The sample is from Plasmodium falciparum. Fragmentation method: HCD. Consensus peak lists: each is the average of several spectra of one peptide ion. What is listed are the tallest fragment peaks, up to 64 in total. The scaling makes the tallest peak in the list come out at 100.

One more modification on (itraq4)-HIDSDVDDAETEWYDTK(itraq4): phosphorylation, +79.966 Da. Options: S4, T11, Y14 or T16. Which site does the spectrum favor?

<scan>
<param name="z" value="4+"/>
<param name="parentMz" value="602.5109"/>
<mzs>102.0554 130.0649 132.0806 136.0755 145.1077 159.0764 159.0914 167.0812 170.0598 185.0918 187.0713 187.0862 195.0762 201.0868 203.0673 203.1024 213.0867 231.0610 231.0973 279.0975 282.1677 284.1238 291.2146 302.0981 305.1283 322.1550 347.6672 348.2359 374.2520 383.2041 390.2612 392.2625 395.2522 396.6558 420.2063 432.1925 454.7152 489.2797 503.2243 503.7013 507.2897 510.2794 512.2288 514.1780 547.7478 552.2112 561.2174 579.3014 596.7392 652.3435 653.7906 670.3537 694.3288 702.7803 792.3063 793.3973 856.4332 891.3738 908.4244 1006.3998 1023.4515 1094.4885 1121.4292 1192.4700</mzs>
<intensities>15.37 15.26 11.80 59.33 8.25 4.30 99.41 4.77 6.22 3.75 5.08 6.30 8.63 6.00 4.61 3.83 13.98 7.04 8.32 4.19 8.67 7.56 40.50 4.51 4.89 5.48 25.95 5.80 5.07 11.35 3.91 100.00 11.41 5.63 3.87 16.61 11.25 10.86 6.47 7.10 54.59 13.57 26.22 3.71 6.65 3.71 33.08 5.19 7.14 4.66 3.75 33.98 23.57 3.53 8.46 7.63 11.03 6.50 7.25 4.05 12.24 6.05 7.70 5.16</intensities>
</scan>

For b_8++ at 561.2174, b_5 at 792.3063 and b_8 at 1121.4292, S4 gives a match and placement on T11 gives none. It is S4, and not Y14, that fits b_8++ at 561.2174, y_4 at 670.3537 and y_5 at 856.4332. Agreement with y_2 at 392.2625, y_3 at 507.2897 and y_4 at 670.3537 is found for S4 but not for T16. (itraq4)-HIDS(ph)DVDDAETEWYDTK(itraq4), modified at S4.

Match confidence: 99%
Assignments: 291.2146 = y_1 | 392.2625 = y_2 | 507.2897 = y_3 | 670.3537 = y_4 | 856.4332 = y_5 | 282.1677 = b_1 | 395.2522 = b_2 | 510.2794 = b_3 | 792.3063 = b_5 | 396.6558 = b_5++ | 891.3738 = b_6 | 1006.3998 = b_7 | 503.7013 = b_7++ | 1121.4292 = b_8 | 561.2174 = b_8++ | 1192.4700 = b_9 | 596.7392 = b_9++ | 374.2520 = y_2-H2O | 489.2797 = y_3-H2O | 652.3435 = y_4-H2O | 420.2063 = y_5-NH3++ | 579.3014 = b_4-H3PO4 | 694.3288 = b_5-H3PO4 | 347.6672 = b_5-H3PO4++ | 793.3973 = b_6-H3PO4 | 908.4244 = b_7-H3PO4 | 454.7152 = b_7-H3PO4++ | 1023.4515 = b_8-H3PO4 | 512.2288 = b_8-H3PO4++ | 552.2112 = b_8-H2O++ | 1094.4885 = b_9-H3PO4 | 547.7478 = b_9-H3PO4++ | 702.7803 = b_11-H2O++ | 159.0764 = internal-DA-CO | 187.0713 = internal-DA | 201.0868 = internal-AE | 203.0673 = internal-DD-CO | 203.1024 = internal-ET-CO | 213.0867 = internal-ET-H2O | 231.0610 = internal-DD | 231.0973 = internal-ET | 279.0975 = internal-YD | 302.0981 = internal-DDA | 102.0554 = immonium E | 136.0755 = immonium Y | 159.0914 = immonium W | 145.1077 = intact tag